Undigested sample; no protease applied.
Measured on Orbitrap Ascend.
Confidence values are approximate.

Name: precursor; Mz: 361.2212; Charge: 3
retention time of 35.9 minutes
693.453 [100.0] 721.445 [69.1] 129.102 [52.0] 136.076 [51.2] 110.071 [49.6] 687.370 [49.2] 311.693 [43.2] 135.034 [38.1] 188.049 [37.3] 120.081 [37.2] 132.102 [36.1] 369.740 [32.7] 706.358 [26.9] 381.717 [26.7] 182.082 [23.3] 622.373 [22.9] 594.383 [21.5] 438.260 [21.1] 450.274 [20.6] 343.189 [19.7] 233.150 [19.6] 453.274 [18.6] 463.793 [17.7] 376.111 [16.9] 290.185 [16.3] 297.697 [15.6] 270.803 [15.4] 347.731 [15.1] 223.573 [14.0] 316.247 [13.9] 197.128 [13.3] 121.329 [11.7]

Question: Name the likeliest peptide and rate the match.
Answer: KRHSLVQTL
Chance of being right: 99%

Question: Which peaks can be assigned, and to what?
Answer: 132.10 = y1, 233.15 = y2, 622.37 = b5, 311.69 = b5(2+), 721.45 = b6, 594.38 = a5, 693.45 = a6, 110.07 = imm. H

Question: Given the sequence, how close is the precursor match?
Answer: Using the theoretical m/z of 361.2207, one obtains an error of +1.3 ppm.

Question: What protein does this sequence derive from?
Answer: ATP-binding cassette sub-family A member 2 (ABCA2, Q9BZC7), residues 1115 to 1123.

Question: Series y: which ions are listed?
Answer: y1 and y2.